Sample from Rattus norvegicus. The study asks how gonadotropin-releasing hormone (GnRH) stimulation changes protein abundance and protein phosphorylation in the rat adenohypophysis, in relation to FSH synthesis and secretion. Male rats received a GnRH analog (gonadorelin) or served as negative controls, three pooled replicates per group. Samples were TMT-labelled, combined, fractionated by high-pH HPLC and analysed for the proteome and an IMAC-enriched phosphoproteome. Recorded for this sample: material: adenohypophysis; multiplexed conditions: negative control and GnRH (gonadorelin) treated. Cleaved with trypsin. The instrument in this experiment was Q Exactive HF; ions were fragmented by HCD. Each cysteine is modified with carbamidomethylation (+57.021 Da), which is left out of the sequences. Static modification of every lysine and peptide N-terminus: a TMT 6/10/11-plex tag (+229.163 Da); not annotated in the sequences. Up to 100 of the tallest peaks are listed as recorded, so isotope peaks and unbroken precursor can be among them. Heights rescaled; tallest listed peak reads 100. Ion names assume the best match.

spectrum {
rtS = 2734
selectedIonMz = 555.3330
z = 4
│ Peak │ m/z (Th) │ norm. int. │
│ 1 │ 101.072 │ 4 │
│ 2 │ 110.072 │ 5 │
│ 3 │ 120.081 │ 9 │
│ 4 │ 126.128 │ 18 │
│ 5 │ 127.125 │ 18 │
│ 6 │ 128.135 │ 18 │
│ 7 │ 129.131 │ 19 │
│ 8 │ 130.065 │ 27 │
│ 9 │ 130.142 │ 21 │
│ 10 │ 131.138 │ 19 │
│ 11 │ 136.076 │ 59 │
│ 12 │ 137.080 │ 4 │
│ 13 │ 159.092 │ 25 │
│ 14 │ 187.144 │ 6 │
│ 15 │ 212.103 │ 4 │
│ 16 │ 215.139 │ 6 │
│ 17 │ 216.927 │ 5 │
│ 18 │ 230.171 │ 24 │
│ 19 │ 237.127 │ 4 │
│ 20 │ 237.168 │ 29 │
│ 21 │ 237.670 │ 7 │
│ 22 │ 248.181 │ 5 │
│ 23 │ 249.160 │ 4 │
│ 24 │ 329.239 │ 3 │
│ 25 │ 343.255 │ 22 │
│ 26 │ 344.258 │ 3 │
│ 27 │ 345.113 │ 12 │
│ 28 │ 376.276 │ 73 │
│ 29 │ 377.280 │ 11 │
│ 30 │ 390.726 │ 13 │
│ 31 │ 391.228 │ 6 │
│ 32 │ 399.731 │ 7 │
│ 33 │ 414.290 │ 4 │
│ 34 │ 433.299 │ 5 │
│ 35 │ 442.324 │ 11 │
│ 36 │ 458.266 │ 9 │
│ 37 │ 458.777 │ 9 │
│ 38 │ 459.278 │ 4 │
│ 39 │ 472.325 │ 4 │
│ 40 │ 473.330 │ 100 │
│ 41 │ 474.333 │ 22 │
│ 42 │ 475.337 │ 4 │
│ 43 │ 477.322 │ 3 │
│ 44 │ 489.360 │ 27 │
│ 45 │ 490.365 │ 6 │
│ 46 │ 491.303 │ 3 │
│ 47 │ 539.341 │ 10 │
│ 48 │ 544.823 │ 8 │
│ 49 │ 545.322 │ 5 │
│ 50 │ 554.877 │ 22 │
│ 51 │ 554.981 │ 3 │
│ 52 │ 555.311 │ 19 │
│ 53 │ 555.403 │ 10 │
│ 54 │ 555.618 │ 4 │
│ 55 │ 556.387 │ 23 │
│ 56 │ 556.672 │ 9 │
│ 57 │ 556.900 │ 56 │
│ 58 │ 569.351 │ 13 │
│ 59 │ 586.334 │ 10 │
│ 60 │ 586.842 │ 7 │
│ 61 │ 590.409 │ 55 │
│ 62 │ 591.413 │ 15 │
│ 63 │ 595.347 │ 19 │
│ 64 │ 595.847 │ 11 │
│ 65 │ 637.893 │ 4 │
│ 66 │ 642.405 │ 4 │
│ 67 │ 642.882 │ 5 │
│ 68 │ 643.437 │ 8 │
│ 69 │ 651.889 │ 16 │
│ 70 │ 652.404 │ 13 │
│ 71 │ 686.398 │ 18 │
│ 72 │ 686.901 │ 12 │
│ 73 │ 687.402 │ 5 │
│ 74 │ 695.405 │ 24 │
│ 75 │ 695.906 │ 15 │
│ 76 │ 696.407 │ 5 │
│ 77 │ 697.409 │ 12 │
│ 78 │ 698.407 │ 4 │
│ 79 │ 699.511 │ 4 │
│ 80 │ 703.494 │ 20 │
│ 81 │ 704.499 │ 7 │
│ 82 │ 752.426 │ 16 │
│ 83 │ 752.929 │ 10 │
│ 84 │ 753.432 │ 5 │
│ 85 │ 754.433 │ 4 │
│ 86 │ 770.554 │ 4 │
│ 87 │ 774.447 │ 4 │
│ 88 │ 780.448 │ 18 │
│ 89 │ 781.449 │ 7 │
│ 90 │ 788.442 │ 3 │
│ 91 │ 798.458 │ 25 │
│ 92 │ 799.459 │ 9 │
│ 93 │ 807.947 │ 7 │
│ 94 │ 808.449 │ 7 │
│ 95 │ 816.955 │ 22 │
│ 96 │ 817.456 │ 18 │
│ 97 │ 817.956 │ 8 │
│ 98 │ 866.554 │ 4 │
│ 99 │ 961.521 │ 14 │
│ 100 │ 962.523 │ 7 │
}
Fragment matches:
376.276 → y1
473.330 → y2
237.168 → y2^2+
643.437 → y4
329.239 → b1
458.777 → b4^2+
544.823 → b6^2+
595.347 → b7^2+
651.889 → b8^2+
695.405 → b9^2+
788.442 → b10^2+
816.955 → b11^2+
642.882 → b8-H2O^2+
686.398 → b9-H2O^2+
807.947 → b11-H2O^2+
187.144 → int. TL-CO
215.139 → int. TL
159.092 → Imm-W
230.171 → whole tag
126.128 → reporter ion
127.125 → reporter ion
128.135 → reporter ion
129.131 → reporter ion
130.142 → reporter ion
131.138 → reporter ion
237.670 → y2^2+ M+1
377.280 → y1 M+1
459.278 → b4^2+ M+1
474.333 → y2 M+1
475.337 → y2 M+2
545.322 → b6^2+ M+1
595.847 → b7^2+ M+1
686.901 → b9-H2O^2+ M+1
687.402 → b9-H2O^2+ M+2
695.906 → b9^2+ M+1
696.407 → b9^2+ M+2
808.449 → b11-H2O^2+ M+1
817.456 → b11^2+ M+1
817.956 → b11^2+ M+2
Candidate sequences:
* VDKDTATLSWGLPK (confidence 99%)
PTMs: only the fixed ones | Molecular formula: C93[13C]12H171N20[15N]3O28 | Monoisotopic mass: 2217.2978 Da | Share of listed intensity explained: 48% | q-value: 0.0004 | From protein: Neural cell adhesion molecule L1-like protein (Chl1, M0RC17) | Residues: 942-955 | Order not fixed by the main ion series: D2-D4, T5-A6